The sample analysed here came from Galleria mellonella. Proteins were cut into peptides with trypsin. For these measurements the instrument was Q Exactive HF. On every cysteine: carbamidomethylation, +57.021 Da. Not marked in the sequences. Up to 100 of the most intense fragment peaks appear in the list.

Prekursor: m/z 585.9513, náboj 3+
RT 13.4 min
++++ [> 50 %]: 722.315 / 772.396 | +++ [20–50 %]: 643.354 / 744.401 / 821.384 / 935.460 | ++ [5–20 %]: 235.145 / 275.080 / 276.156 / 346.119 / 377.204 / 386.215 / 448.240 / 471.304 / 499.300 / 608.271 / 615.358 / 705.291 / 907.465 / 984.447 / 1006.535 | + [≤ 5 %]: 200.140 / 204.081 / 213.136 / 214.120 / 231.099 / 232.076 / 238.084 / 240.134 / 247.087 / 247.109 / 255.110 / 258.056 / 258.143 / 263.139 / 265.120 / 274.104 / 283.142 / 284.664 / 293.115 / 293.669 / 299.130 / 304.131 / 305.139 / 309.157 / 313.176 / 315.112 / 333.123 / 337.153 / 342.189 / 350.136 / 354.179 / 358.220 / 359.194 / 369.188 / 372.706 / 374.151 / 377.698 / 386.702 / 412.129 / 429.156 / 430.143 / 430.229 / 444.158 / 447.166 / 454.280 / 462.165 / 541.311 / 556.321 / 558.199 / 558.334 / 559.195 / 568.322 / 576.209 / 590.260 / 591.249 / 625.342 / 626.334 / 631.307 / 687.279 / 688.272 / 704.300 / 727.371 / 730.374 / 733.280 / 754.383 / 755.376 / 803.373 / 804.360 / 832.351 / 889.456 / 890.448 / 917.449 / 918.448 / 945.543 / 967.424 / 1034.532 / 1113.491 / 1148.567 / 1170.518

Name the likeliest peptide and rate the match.
RTQLSGEYVNCATEK (almost certain, 99%)

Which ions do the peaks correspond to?
204.081 internal CA-CO | 214.120 internal VN | 231.099 internal TE | 232.076 internal CA | 235.145 internal YV-CO | 247.087 internal NC-CO | 258.143 y2-H2O | 263.139 internal YV | 265.120 internal EY-CO | 274.104 internal SGE | 275.080 internal NC | 276.156 y2 | 284.664 b5-H2O 2+ | 293.115 internal EY | 293.669 b5 2+ | 313.176 b6-H2O 2+ | 315.112 internal CAT-H2O | 333.123 internal CAT | 346.119 internal NCA | 350.136 internal GEY | 358.220 a3 | 359.194 y3-H2O | 369.188 b3-NH3 | 374.151 internal VNC | 377.204 y3 | 377.698 b7-H2O 2+ | 386.215 b3 | 386.702 b7 2+ | 430.229 y4-H2O | 447.166 internal NCAT | 448.240 y4 | 462.165 internal CATE | 471.304 a4 | 499.300 b4 | 568.322 b5-H2O | 590.260 y5-H2O | 591.249 y5-NH3 | 608.271 y5 | 615.358 a6 | 625.342 b6-H2O | 643.354 b6 | 704.300 y6-H2O | 705.291 y6-NH3 | 722.315 y6 | 744.401 a7 | 754.383 b7-H2O | 755.376 b7-NH3 | 772.396 b7 | 803.373 y7-H2O | 804.360 y7-NH3 | 821.384 y7 | 907.465 a8 | 917.449 b8-H2O | 918.448 b8-H2O M+1 | 935.460 b8 | 967.424 y8-NH3 | 984.447 y8 | 1006.535 a9 | 1034.532 b9 | 1113.491 y9 | 1148.567 b10 | 1170.518 y10

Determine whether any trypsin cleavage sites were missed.
Count: 1. Location: after R1.

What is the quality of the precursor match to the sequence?
Theoretical m/z 585.9492; mass error +3.6 ppm.